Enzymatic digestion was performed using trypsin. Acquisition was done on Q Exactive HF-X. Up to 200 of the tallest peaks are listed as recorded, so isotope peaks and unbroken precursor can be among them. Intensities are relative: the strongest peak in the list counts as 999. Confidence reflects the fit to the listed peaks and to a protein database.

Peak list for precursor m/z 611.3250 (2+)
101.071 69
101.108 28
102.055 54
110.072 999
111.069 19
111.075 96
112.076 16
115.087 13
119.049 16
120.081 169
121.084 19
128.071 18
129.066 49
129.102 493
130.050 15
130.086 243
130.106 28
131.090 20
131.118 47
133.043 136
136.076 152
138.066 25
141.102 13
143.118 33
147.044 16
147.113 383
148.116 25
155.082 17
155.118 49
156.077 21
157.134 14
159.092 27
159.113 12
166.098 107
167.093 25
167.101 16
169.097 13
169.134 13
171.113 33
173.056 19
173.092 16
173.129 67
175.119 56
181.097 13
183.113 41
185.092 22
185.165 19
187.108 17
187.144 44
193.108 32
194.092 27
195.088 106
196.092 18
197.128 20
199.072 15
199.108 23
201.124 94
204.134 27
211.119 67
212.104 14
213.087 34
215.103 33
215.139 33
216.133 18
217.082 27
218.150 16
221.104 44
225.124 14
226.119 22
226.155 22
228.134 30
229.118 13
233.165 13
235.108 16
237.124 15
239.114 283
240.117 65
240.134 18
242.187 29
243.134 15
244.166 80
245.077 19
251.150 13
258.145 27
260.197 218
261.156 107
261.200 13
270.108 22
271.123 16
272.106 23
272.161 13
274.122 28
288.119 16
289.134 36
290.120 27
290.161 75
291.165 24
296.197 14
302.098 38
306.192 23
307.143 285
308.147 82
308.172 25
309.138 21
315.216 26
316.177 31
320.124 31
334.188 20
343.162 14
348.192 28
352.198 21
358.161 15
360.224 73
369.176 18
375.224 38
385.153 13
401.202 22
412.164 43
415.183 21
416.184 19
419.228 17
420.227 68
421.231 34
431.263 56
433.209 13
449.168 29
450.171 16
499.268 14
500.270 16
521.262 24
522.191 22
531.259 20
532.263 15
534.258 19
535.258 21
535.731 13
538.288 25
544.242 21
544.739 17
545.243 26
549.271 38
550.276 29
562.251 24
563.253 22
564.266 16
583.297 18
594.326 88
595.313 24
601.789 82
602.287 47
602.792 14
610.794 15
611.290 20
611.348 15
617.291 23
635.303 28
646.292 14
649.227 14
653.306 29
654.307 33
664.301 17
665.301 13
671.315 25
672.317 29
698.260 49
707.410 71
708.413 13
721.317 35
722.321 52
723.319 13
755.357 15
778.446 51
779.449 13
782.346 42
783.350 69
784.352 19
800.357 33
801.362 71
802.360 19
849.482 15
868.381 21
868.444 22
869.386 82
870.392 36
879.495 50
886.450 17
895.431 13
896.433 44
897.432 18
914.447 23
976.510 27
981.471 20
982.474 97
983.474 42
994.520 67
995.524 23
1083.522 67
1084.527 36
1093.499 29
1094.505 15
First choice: GAVDTALYAVGGK
Conf.: near certain, 99%
Other possibilities: none found
Calculated mass: 1220.6401 Da
Backbone bonds with an ion: 11 of 12
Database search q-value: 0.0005
Observed mass: 1220.635 Da
Cleavage: one end was not made by the enzyme
Order taken from the database: G1-A2
Marked peaks: y1 = 147.113 | y2 = 204.134 | y3 = 261.156 | y4 = 360.224 | y5 = 431.263 | y6 = 594.326 | y7 = 707.410 | y8 = 778.446 | y9 = 879.495 | y10 = 994.520 | b2 = 129.066 | b3 = 228.134 | b4 = 343.162 | y1-H2O = 129.102 | y1-NH3 = 130.086 | y2-NH3 = 187.108 | y10-H2O = 976.510 | y11-H2O 2+ = 538.288 | a2 = 101.071 | int DTA-H2O = 270.108 | int DTA = 288.119 | int ALY = 348.192 | int DTAL = 401.202 | int ALYA = 419.228 | immonium K = 101.108 | immonium Y = 136.076 | y1-H2O isotope = 130.106 | y1-NH3 isotope = 131.090 | y1 isotope = 148.116 | y7 isotope = 708.413 | y8 isotope = 779.449 | y10 isotope = 995.524